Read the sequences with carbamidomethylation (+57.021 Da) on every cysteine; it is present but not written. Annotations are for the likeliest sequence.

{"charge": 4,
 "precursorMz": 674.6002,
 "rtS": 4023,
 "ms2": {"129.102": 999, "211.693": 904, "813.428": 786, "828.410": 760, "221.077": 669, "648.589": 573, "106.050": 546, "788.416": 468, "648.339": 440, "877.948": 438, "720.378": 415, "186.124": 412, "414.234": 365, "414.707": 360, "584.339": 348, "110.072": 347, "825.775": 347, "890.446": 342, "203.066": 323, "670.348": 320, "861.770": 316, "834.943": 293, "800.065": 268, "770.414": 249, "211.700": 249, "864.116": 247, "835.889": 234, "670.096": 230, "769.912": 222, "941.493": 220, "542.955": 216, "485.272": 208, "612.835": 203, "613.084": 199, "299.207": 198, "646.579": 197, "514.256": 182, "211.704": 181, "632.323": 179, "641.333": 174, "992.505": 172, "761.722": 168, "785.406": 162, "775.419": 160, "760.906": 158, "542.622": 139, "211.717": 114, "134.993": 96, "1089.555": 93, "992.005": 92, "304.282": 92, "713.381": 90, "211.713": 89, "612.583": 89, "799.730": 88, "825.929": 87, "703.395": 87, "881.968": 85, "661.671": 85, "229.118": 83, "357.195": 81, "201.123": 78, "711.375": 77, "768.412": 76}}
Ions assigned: y1 at 106.050, immonium H at 110.072, internal-GK at 186.124, internal-VE-CO at 201.123, y2-H2O at 203.066, y2 at 221.077, internal-VE at 229.118, b3 at 299.207, b7++ at 357.195, b4 at 414.234, b8++ at 414.707, b5 at 485.272, y9++ at 514.256, y16+++ at 542.622, y16+++ isotope at 542.955, b6 at 584.339, y19+++ at 661.671, precursor-H2O++++ at 670.096, precursor-NH3++++ at 670.348, y14-H2O++ at 711.375, b7 at 713.381, y14++ at 720.378, y15-H2O++ at 760.906, y15++ at 769.912, y15++ isotope at 770.414, y7 at 775.419, b16++ at 785.406, y23+++ at 799.730, y16++ at 813.428, b24+++ at 825.775, b8 at 828.410, b17++ at 834.943, b25+++ at 864.116, y17++ at 877.948, y8 at 890.446, b9 at 941.493, y19++ at 992.005, y19++ isotope at 992.505
Best hit: LGKDAVEDLESVGKGAVHDVKDVLDS - near certain, 99%
Calculated mass: 2694.3712 Da
Precursor error: +0.2 ppm
Bonds covered: 16 of 25
Protein match: Dermcidin (DCD, P81605)
Protein positions: 83-108
Species: Homo sapiens
Residues the ladder does not order: L1-K3, G13-A16, V20-L24

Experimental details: The sample was prepared from Homo sapiens. The study maps SUMOylation sites across the human proteome with a K0-SUMO enrichment strategy and examines co-modification with phosphorylation. U2OS cells were analysed in four replicates under control conditions and, as indicated by the CI label, after inhibition of cyclin-dependent kinases. Each sample was measured unfractionated and as seven fractions. Sample details: strain: U2OS; material: cells; extract: SUMO-modified peptides enriched; method: Q Exactive HF, fractionated; fraction: fraction 3. Method used for fragmentation: HCD.